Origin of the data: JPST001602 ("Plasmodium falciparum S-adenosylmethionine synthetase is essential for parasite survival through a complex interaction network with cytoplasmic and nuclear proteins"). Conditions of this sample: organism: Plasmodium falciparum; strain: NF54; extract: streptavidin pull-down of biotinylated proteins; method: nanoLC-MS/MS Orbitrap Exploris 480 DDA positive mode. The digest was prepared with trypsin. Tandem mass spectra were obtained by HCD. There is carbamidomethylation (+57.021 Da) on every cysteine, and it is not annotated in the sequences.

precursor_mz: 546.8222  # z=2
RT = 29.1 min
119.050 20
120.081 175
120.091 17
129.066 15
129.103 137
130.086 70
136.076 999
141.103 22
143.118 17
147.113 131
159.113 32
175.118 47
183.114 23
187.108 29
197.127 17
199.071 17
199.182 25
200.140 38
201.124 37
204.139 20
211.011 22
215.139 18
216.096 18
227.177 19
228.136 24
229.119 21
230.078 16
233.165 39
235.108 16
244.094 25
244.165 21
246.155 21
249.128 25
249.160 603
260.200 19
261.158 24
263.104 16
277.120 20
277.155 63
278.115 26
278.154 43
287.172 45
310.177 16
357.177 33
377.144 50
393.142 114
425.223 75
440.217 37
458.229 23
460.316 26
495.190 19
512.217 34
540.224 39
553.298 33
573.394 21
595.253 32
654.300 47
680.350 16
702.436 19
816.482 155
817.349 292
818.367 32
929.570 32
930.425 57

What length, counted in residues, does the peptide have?
9 residues long.

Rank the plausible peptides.
YINEITLVK (confidence 0.99)

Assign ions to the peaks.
[(129.10, "y1-H2O"), (130.09, "y1-NH3"), (136.08, "imm. Y"), (147.11, "y1"), (197.13, "internal IT-H2O"), (200.14, "internal IN-CO"), (215.14, "internal IT"), (216.10, "internal NE-CO"), (228.14, "internal IN"), (244.09, "internal NE"), (249.16, "a2"), (277.16, "b2"), (357.18, "internal INE"), (458.23, "internal NEIT"), (460.32, "y4"), (573.39, "y5"), (702.44, "y6"), (816.48, "y7"), (929.57, "y8")]